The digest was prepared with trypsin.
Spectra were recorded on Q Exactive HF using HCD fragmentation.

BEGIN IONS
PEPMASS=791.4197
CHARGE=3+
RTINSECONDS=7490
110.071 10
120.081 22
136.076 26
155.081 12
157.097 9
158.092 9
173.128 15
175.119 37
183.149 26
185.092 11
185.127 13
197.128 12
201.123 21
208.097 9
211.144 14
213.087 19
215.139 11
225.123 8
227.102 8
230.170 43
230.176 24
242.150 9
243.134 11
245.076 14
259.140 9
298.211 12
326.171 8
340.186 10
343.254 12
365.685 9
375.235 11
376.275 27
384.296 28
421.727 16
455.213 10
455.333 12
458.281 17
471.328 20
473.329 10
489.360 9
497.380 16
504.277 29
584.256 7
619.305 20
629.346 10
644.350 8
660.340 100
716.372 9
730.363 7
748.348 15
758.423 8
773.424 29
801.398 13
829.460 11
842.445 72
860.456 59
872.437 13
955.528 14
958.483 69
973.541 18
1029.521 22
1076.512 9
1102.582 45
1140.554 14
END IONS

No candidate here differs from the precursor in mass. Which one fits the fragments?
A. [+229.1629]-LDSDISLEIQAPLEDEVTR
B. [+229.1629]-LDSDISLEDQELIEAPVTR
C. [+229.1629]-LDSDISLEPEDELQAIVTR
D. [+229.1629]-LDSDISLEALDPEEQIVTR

[+229.1629]-LDSDISLEIQAPLEDEVTR, candidate A. Series b and y, matched ions: 14 for A, 9 for B, 9 for C and 9 for D.

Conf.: confident
Matched peaks: 158.092 -> y1-NH3 | 173.128 -> int. IS-CO | 175.119 -> y1 | 183.149 -> int. PL-CO | 201.123 -> int. IS | 211.144 -> int. PL | 215.139 -> int. LE-CO | 225.123 -> int. LE-H2O | 230.170 -> whole tag | 242.150 -> int. IQ | 243.134 -> int. LE | 245.076 -> int. ED | 259.140 -> y2-NH3 | 340.186 -> int. PLE | 343.254 -> b1 | 375.235 -> y3 | 455.213 -> int. PLED | 458.281 -> b2 | 504.277 -> y4 | 584.256 -> int. PLEDE | 619.305 -> y5 | 660.340 -> b4 | 748.348 -> y6 | 773.424 -> b5 | 842.445 -> b6-H2O | 860.456 -> b6 | 955.528 -> b7-H2O | 958.483 -> y8 | 973.541 -> b7 | 1029.521 -> y9 | 1102.582 -> b8 | 1140.554 -> y10-NH3